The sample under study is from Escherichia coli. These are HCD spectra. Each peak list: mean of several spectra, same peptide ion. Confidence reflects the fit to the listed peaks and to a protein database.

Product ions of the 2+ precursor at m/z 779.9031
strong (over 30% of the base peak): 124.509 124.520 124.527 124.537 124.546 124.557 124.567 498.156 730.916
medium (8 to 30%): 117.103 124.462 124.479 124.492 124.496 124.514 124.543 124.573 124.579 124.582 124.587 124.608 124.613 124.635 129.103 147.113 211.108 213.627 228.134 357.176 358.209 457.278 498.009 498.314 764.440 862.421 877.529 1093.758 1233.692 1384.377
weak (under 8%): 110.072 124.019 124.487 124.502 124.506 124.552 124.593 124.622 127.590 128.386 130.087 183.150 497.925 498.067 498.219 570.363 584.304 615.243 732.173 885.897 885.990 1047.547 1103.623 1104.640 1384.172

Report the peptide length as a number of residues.
Residue count: 13.

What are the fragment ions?
147.113 is y1, 862.421 is y7, 228.134 is b2, 357.176 is b3, 584.304 is b5, 1103.623 is b10, 129.103 is y1-H2O, 130.087 is y1-NH3, 358.209 is y3-H3PO4, 457.278 is y4-H3PO4, 570.363 is y5-H3PO4, 764.440 is y7-H3PO4, 877.529 is y8-H3PO4, 1233.692 is y11-H3PO4, 211.108 is b2-NH3, 730.916 is prec-H3PO4^2, 110.072 is imm H, 1104.640 is b10 13C

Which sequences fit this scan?
VQENLIGHLVT(+79.97)QK (very strong, 99%)

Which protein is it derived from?
Protein Syd (syd, P0A8U0), residues 112 to 124.

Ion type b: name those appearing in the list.
b2, b3, b5 and b10.

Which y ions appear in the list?
y1 and y7.

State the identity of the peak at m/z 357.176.
The peak at m/z 357.176 is b3: the first 3 residues (VQE), charge 1+.